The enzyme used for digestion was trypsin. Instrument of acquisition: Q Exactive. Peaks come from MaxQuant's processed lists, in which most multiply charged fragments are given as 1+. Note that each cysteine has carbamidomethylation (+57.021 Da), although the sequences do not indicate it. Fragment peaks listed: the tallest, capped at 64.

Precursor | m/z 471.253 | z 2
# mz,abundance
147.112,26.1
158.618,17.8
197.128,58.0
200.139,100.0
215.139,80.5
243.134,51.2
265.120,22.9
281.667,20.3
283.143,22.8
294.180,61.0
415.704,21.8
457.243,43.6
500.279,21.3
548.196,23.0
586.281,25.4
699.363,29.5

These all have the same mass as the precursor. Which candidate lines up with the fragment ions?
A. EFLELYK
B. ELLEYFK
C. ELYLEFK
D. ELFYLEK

ELLEYFK, option B.

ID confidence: near certain
Ions assigned: 147.11 -> y1, 294.18 -> y2, 457.24 -> y3, 586.28 -> y4, 699.36 -> y5, 243.13 -> b2, 215.14 -> a2